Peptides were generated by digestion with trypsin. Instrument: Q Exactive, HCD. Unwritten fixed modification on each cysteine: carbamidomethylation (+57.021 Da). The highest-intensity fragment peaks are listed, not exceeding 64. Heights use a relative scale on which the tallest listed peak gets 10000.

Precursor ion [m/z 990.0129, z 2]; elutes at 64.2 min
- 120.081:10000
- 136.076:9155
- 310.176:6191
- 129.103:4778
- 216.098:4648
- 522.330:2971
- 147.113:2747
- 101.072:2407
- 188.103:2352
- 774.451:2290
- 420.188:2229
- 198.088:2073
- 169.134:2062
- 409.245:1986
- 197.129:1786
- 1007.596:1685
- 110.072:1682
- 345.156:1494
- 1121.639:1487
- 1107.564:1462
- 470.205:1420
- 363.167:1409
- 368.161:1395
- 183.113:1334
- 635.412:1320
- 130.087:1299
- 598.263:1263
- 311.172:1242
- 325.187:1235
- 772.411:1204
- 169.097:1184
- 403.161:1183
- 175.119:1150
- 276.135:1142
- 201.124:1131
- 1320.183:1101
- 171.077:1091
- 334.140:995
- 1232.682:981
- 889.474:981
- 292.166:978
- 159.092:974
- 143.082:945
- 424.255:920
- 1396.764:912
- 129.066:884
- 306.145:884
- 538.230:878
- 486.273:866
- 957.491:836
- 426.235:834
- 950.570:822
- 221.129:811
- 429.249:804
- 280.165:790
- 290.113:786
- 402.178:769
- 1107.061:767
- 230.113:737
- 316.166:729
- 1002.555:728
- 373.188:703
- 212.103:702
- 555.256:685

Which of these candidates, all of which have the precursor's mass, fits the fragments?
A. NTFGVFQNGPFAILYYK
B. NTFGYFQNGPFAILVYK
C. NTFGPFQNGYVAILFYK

Candidate B. Matched b and y ions stand at 5 for A, 12 for B and 5 for C.

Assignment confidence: secure
Assigned peaks: {"y1+": 147.113, "y2+": 310.176, "y3+": 409.245, "y4+": 522.330, "y5+": 635.412, "y8+": 950.570, "y9+": 1007.596, "y10+": 1121.639, "y12+": 1396.764, "b2+": 216.098, "b3+": 363.167, "b4+": 420.188, "y1-H2O+": 129.103, "y1-NH3+": 130.087, "y2-H2O+": 292.166, "b2-H2O+": 198.088, "b3-H2O+": 345.156, "b4-H2O+": 402.178, "b4-NH3+": 403.161, "a2+": 188.103, "int(FQ)": 276.135, "int(TFG)": 306.145, "int(PFA)": 316.166, "int(FGY)": 368.161, "int(GPFA)": 373.188, "int(PFAI)": 429.249, "imm. Q": 101.072, "imm. F": 120.081, "imm. Y": 136.076}